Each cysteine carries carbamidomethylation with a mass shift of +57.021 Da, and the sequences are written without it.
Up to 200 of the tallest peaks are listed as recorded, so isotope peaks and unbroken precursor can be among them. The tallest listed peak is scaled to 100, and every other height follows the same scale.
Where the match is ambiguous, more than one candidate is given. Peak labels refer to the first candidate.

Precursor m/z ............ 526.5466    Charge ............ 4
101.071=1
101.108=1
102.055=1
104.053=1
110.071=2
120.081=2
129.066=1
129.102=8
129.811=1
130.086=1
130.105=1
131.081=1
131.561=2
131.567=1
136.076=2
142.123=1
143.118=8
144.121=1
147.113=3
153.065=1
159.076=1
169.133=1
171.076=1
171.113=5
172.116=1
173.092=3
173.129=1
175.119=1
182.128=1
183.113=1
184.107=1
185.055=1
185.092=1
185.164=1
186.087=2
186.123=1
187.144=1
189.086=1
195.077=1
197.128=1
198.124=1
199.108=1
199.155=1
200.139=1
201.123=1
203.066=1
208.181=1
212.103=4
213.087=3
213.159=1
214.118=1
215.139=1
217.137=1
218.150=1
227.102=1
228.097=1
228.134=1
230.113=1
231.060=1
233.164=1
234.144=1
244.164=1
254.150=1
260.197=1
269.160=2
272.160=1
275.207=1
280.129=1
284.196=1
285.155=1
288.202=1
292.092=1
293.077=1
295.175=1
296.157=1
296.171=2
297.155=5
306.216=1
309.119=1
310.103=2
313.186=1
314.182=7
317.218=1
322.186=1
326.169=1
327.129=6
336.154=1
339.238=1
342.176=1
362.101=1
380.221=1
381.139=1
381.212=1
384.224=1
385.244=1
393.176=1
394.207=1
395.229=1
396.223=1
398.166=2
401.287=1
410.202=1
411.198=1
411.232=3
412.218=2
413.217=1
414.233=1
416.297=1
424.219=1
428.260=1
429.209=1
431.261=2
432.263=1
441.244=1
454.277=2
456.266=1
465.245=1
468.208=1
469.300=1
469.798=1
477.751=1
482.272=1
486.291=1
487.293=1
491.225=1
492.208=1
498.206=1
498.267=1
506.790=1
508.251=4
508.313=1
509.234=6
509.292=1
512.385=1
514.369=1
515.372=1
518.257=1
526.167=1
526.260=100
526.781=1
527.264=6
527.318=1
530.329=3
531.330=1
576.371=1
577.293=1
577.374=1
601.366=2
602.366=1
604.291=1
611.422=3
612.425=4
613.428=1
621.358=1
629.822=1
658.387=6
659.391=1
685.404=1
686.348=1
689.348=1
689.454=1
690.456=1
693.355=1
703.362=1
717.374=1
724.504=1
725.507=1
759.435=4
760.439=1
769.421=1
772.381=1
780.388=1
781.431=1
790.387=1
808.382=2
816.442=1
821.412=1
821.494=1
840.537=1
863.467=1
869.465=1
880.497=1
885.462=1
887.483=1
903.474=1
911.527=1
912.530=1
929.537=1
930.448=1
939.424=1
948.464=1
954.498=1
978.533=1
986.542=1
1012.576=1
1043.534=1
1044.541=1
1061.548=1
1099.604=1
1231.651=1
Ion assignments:
mz,ion
143.12,a2
129.10,y1-H2O
658.39,y7
171.11,b2
759.44,y8
212.10,int TGA-H2O
147.11,y1
530.33,y5
431.26,y4
601.37,y6
130.09,y1-NH3
218.15,y2
200.14,y2-H2O
659.39,y7 iso1
760.44,y8 iso1
284.20,b3
887.48,b9
254.15,int LTG-H2O
317.22,y3
342.18,int GAVN
201.12,y2-NH3
101.11,immonium K
911.53,y10-H2O
230.11,int TGA
228.13,int GAV
313.19,int VNV
456.27,y10-H2O^2
986.54,b10
285.16,int AVN
380.22,y8^2
414.23,y4-NH3
531.33,y5 iso1
1231.65,b13
384.22,int AVNV
172.12,b2 iso1
144.12,a2 iso1
506.79,y11-H2O^2
385.24,b4
869.47,b9-H2O
272.16,int LTG
929.54,y10
432.26,y4 iso1
130.11,y1-H2O iso1
602.37,y6 iso1
912.53,y10-H2O iso1
885.46,b19-NH3^2
1012.58,y11-H2O
1099.60,y12-H2O
Candidate: AVLTGTKDTVSTGLTGAVNVAK
Probability: 0.99
PTMs: none | Calculated mass: 2102.1583 Da | Precursor error: -0.5 ppm | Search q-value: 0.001 | Species: Homo sapiens | Observed mass: 2102.157 Da | Order not shown by the fragments: A1-V2, G5-T9, S11-T12

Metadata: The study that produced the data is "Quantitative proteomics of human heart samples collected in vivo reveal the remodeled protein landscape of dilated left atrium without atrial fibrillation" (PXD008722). Biological source: Homo sapiens. Sample details: material: right atrium biopsy; clinical group: mitral valve regurgitation; fraction: 2. Cleavage enzyme: trypsin. The spectra come from Q Exactive, and fragmentation was by HCD.